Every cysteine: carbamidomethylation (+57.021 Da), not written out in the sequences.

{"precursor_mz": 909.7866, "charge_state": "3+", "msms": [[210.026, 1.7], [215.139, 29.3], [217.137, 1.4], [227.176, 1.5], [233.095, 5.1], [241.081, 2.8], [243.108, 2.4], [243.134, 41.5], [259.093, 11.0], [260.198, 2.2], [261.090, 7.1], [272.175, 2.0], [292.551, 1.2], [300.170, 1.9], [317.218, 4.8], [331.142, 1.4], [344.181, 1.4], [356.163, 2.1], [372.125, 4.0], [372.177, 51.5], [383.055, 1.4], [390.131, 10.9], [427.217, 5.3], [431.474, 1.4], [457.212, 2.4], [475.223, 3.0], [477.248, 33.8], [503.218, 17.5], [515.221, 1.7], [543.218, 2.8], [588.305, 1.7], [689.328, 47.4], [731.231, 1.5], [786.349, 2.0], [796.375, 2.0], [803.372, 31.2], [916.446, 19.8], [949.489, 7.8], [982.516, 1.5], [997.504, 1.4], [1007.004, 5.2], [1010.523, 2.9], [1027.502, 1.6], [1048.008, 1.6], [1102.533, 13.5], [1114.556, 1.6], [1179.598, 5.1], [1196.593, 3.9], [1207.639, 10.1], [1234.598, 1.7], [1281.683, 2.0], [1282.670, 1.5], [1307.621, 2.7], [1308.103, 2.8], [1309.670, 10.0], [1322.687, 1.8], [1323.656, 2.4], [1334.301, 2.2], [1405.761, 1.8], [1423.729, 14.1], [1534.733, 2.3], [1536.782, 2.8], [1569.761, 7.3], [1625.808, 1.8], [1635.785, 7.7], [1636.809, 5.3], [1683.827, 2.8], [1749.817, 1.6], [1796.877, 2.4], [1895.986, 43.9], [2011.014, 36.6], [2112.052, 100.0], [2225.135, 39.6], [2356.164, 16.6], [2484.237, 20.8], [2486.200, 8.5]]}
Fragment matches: a(2) at 215.139; internal EM-CO at 233.095; internal EE-H2O at 241.081; b(2) at 243.134; internal EE at 259.093; y(2) at 260.198; internal EM at 261.090; internal LW-CO at 272.175; internal LW at 300.170; y(3) at 317.218; internal CGL at 331.142; a(3) at 344.181; internal EEM-H2O at 372.125; b(3) at 372.177; internal EEM at 390.131; a(4) at 475.223; y(4) at 477.248; b(4) at 503.218; y(6) at 689.328; y(7)-NH3 at 786.349; y(7) at 803.372; y(8) at 916.446; y(17)-NH3²⁺ at 997.504; y(18)-NH3²⁺ at 1048.008; y(9) at 1102.533; b(21)²⁺ at 1234.598; y(22)²⁺ at 1307.621; y(13) at 1569.761; b(14) at 1625.808; y(16) at 1895.986; y(17) at 2011.014; y(18) at 2112.052; y(19) at 2225.135; y(20) at 2356.164
Ranked matches:
- IEEMITN[Deamidated]GLRPEQLWINPDCGLK	very likely, 95%
Mods: deamidation on N7 | Molecular formula: C119H191N31O38S2 | Calculated monoisotopic mass: 2726.3408 Da | Precursor error: -1.0 ppm | Matched intensity: 79% | Bonds covered: 15 of 22 | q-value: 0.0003 | Source protein: 5-methyltetrahydropteroyltriglutamate--homocysteine S-methyltransferase (BJF96_g7492, A0A2J8FR33) | Location: 719-741 | Neutral mass: 2726.338 Da

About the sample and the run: Origin (species): Verticillium dahliae JR2. Recorded for this sample: strain: JR2; material: mycelium; medium: potato dextrose medium; time: 72 h growth; extract: GFP-Trap affinity pull-down. The proteins had been digested by trypsin. The spectra were recorded on Q Exactive HF. The software merged each recognised isotope cluster into one peak at charge 1.